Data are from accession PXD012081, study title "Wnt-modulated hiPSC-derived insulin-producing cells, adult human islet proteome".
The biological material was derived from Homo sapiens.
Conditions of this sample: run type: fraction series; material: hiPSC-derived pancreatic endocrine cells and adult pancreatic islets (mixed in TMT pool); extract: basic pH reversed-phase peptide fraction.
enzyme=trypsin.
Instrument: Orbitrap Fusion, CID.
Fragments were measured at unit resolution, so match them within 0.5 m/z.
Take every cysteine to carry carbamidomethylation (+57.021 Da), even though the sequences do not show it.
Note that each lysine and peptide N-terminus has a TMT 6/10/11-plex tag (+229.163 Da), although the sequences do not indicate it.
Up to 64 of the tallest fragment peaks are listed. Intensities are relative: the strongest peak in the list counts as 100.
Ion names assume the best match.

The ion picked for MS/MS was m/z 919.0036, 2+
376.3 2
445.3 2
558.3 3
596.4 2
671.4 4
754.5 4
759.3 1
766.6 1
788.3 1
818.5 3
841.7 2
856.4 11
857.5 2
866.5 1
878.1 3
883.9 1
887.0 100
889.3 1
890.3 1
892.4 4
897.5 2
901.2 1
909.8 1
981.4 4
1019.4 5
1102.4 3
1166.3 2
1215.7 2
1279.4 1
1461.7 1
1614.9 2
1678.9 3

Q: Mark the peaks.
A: [(376.3, "y1 +K"), (596.4, "y3 +GY"), (856.4, "y5 +PY"), (1019.4, "y6 +Y"), (1166.3, "y7 +M[Oxidation]"), (558.3, "b3 +SQL"), (671.4, "b4 +L"), (818.5, "b5 +M[Oxidation]"), (981.4, "b6 +Y"), (1461.7, "b10"), (857.5, "y5 13C")]

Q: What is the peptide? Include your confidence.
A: SQLLM[Oxidation]YPYGYK
Conf.: secure, 99%

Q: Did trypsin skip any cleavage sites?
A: No missed cleavages.